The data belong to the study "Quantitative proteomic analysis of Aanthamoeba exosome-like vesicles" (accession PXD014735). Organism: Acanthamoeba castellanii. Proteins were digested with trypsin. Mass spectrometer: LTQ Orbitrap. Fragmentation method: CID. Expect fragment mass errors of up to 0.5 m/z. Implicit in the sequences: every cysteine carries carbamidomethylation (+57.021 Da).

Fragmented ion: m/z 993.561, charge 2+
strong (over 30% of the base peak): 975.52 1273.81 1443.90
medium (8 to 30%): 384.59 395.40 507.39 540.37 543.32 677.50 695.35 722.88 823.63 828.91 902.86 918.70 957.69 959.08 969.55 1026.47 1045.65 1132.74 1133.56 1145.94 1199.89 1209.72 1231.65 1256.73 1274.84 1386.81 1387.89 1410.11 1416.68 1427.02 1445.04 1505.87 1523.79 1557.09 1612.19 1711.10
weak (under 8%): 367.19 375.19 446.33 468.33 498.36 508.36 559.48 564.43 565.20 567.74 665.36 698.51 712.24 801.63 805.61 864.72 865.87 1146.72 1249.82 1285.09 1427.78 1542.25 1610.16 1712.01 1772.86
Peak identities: 375.19 y_3, 446.33 y_4, 559.48 y_5, 957.69 y_9, 1145.94 y_11, 1273.81 y_12, 1386.81 y_13, 1443.90 y_14, 722.88 y_14++, 1557.09 y_15, 543.32 b_6, 1612.19 b_17, 1711.10 b_18, 564.43 y_11-H2O++, 1256.73 y_12-NH3, 1610.16 y_16-H2O, 805.61 y_16-H2O++, 695.35 b_8-H2O, 823.63 b_9-H2O, 1274.84 y_12 iso1, 1387.89 y_13 iso1, 1445.04 y_14 iso1
Interpretation: LGSTAIGIQTSEGVILAVEK
Match confidence: 99%
Cleavages seen: 10 of 19; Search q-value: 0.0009; Source protein: Proteasome subunit alpha type (ACA1_389440, L8GES1); Residues the ladder does not order: L1-A5, T10-S11, E12-I15, E19-K20